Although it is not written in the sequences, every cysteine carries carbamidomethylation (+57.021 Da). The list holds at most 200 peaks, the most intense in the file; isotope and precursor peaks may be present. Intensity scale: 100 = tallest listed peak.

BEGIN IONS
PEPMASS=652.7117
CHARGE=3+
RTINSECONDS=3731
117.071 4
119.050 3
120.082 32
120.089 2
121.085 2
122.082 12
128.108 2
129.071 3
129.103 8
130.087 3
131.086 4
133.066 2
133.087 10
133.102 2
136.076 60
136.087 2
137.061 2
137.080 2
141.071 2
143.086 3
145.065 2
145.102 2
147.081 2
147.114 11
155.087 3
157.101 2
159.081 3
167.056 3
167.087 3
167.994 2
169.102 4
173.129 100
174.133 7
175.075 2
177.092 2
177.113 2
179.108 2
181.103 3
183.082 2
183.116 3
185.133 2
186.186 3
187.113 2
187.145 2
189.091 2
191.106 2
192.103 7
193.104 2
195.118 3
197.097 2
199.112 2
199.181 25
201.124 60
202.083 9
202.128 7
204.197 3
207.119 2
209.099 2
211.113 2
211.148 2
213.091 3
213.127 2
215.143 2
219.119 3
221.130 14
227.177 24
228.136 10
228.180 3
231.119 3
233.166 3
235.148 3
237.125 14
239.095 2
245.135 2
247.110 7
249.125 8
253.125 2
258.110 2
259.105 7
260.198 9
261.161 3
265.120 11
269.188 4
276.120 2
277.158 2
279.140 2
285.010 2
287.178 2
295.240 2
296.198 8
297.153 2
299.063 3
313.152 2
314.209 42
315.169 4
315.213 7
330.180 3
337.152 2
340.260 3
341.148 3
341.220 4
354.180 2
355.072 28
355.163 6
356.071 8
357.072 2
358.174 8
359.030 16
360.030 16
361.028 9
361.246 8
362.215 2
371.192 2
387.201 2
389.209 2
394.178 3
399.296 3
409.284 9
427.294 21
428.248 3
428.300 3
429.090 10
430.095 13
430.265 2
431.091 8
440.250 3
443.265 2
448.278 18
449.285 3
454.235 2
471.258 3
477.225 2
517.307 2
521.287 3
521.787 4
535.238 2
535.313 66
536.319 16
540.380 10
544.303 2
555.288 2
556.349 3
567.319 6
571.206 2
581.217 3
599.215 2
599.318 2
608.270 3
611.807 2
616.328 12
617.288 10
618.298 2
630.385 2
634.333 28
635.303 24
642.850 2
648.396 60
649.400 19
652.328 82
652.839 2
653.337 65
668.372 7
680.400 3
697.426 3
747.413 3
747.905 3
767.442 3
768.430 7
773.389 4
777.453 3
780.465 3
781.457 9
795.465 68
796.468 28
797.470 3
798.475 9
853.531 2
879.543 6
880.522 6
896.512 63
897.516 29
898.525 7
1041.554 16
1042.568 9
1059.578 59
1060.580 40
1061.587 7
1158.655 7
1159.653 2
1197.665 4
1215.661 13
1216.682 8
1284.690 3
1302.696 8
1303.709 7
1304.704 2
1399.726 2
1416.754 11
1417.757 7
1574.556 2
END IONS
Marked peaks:
147.114: y1 +K
260.198: y2 +L
361.246: y3 +T
448.278: y4 +S
535.313: y5 +S
648.396: y6 +L
795.465: y7 +F
896.512: y8 +T
1059.578: y9 +Y
1158.655: y10 +V
1215.661: y11 +G
1302.696: y12 +S
1416.754: y13 +N
201.124: b2 +SI
314.209: b3 +I
427.294: b4 +L
540.380: b5 +L
798.475: b8 +NSG
129.103: y1-H2O
130.087: y1-NH3
430.265: y4-H2O
630.385: y6-H2O
777.453: y7-H2O
440.250: y8-NH3²⁺
521.287: y9-H2O²⁺
1197.665: y11-H2O
1284.690: y12-H2O
642.850: y12-H2O²⁺
1399.726: y13-NH3
183.116: b2-H2O
296.198: b3-H2O
409.284: b4-H2O
780.465: b8-H2O
781.457: b8-NH3
880.522: b9-NH3
173.129: a2
399.296: a4
199.181: internal II-CO
202.083: internal NS
221.130: internal TF-CO
227.177: internal II
228.136: internal LN
233.166: internal FL-CO
237.125: internal YT-CO
247.110: internal YT-H2O
249.125: internal TF
258.110: internal SST-H2O
259.105: internal NSG
261.161: internal FL
265.120: internal YT
276.120: internal SST
315.169: internal LNS
340.260: internal IIL
341.220: internal LLN
358.174: internal NSGV
120.082: immonium F
136.076: immonium Y
121.085: immonium F 13C
137.080: immonium Y 13C
174.133: a2 13C
202.128: b2 13C
228.180: internal II 13C
315.213: b3 13C
428.300: b4 13C
449.285: y4 13C
521.787: y9-H2O²⁺ 13C
536.319: y5 13C
649.400: y6 13C
796.468: y7 13C
797.470: y7 13C2
897.516: y8 13C
898.525: y8 13C2
1060.580: y9 13C
1061.587: y9 13C2
1159.653: y10 13C
1303.709: y12 13C
1304.704: y12 13C2
1417.757: y13 13C
Assignment: SIILLNSGVYTFLSSTLK [99%]
Modifications: none; Molecular formula: C91H150N20O27; Error: +7.8 ppm; Intensity explained: 64%; Backbone bonds with an ion: 16 of 17; From protein: Estrogen receptor (ESR1, P03372); Observed mass: 1955.113 Da

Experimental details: The sample originates from Homo sapiens. Enzymatic digestion was performed using trypsin. For these spectra the fragmentation method was HCD.